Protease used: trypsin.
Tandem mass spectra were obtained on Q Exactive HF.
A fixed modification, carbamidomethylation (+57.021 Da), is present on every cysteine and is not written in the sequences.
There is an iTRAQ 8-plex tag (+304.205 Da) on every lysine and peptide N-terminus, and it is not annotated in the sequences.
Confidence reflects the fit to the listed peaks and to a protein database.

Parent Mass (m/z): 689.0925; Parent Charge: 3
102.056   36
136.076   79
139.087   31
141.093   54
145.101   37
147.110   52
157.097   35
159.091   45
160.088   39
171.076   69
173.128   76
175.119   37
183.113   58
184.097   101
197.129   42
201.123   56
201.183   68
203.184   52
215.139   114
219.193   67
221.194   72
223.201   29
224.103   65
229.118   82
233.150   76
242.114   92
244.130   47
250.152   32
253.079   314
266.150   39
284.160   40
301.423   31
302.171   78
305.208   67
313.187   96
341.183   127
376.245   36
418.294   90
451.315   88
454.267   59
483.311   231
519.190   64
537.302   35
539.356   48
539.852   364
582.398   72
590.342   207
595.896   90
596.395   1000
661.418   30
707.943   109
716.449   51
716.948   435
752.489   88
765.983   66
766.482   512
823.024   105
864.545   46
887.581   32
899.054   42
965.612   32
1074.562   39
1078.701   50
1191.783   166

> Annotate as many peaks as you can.
y1-H2O = 102.06, int(GV) = 157.10, int(SL-CO) = 173.13, int(SL-H2O) = 183.11, int(SL) = 201.12, y2-H2O = 215.14, int(PSG-H2O) = 224.10, int(DL) = 229.12, y2 = 233.15, int(PSG) = 242.11, int(SGV) = 244.13, y3-H2O = 302.17, whole tag = 305.21, int(PSGV) = 341.18, b1 = 418.29, b3++ = 483.31, b4++ = 539.85, b5++ = 596.40, int(KDL) = 661.42, b8-H2O++ = 707.94, b8++ = 716.95, b9++ = 766.48, b10++ = 823.02, b11-H2O++ = 864.55, b3 = 965.61, b4 = 1078.70, b5 = 1191.78

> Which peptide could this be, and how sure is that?
IKDLIPSGVLTSLT (prob. 0.99)

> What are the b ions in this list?
b1, b3, b4, b5, b8, b9 and b10.

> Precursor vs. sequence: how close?
The m/z should be 689.0958 in theory, so the error is -4.8 ppm.